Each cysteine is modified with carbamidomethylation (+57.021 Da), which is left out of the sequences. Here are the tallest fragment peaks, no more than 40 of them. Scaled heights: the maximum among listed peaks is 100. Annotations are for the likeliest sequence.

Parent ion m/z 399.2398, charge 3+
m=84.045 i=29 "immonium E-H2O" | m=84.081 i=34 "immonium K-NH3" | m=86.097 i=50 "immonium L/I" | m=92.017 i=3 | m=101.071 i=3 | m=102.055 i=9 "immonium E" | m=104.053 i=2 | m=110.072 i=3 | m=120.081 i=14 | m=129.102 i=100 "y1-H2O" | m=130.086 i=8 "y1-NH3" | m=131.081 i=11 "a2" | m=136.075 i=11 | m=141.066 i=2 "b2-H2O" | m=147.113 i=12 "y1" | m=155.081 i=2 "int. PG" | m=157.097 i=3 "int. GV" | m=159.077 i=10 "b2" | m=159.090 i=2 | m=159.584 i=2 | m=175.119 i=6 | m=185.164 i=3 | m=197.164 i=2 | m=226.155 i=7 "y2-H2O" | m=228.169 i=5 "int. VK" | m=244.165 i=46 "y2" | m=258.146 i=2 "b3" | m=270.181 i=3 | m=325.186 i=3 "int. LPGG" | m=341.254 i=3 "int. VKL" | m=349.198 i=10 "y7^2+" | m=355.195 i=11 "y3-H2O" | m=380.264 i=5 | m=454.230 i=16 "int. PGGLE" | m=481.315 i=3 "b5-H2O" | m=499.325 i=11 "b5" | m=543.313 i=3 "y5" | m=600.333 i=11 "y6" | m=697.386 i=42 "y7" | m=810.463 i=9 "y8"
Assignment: TGVKLPGGLEPK
Assignment confidence: 0.99
Theoretical neutral mass: 1194.6972 Da | Protein: Insulin-like growth factor-binding protein 4 (IGFBP4, P22692) | Protein positions: 233-244 | Protein's organism: Homo sapiens | Neutral mass: 1194.698 Da | Order not shown by the fragments: T1-G2, G8-E10

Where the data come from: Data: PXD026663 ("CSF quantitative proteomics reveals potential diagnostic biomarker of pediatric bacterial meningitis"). Sample organism: Homo sapiens. Recorded for this sample: material: cerebrospinal fluid. Digestion: trypsin. The instrument was Q Exactive. Where isotope peaks gave a fragment's charge, it was converted to its singly charged m/z.